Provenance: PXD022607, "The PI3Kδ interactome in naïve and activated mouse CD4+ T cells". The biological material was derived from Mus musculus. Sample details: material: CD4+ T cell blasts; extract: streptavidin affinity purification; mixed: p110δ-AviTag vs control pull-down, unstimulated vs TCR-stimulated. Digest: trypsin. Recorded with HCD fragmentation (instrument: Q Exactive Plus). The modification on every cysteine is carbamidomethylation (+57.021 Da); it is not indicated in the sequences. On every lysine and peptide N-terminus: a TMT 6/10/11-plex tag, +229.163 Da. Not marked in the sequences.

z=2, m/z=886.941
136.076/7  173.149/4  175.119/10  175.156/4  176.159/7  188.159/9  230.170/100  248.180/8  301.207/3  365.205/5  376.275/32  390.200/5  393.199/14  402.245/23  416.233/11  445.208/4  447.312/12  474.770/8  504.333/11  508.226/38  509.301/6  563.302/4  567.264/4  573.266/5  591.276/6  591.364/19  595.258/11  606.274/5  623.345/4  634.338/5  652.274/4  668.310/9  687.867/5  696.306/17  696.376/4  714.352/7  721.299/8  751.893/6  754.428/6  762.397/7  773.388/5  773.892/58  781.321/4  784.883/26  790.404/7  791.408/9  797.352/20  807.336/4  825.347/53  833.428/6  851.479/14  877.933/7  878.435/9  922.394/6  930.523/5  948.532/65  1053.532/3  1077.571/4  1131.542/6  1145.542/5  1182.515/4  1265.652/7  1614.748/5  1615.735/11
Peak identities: 376.275 -> y1+, 504.333 -> y2+, 591.364 -> y3+, 754.428 -> y4+, 851.479 -> y5+, 948.532 -> y6+, 474.770 -> y6++, 1077.571 -> y7+, 1265.652 -> y9+, 393.199 -> b1+, 508.226 -> b2+, 595.258 -> b3+, 696.306 -> b4+, 825.347 -> b5+, 922.394 -> b6+, 1182.515 -> b8+, 930.523 -> y6-H2O+, 807.336 -> b5-H2O+, 365.205 -> a1+, 567.264 -> a3+, 668.310 -> a4+, 797.352 -> a5+, 877.933 -> precursor-H2O++, 445.208 -> int PPYS, 573.266 -> int PPYSQ, 136.076 -> Y immonium, 230.170 -> whole tag, 878.435 -> precursor-H2O++ isotope
Hits: {"M[Dioxidation]DSTEPPYSQK": "90%"}
Modified residues: dioxidation on M1; Chemical formula: C70[13C]8H123N15[15N]2O27S; Calculated monoisotopic mass: 1771.8704 Da; Intensity explained: 61%; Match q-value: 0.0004; From protein: Elongation factor 1-alpha 1 (Eef1a1, P10126); Organism: Mus musculus; Order not fixed by the main ion series: none